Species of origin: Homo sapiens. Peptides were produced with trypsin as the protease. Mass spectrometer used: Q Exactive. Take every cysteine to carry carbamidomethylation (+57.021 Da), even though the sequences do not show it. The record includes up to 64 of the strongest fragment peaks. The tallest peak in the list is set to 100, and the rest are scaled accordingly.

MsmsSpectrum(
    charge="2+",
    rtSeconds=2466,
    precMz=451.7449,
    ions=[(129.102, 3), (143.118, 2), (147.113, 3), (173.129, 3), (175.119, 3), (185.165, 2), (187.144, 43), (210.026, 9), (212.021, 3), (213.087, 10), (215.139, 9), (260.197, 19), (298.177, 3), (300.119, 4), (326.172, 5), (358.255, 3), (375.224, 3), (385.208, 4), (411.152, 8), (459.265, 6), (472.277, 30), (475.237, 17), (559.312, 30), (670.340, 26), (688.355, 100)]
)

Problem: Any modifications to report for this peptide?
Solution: Negative.

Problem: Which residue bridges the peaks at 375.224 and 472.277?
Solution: That is a gap of 97.053, so it matches proline (P) (residue mass 97.053).

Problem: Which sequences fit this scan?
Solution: TLESPDIK
Assignment confidence: near certain, 99%
Not ruled out: none close

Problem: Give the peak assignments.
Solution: y6 at 688.355, a2 at 187.144, y4 at 472.277, y5 at 559.312, y6-18 at 670.340, y2 at 260.197, int(PD) at 213.087, b2 at 215.139, b3-18 at 326.172, int(SPD) at 300.119, y3 at 375.224, y1 at 147.113, y1-18 at 129.102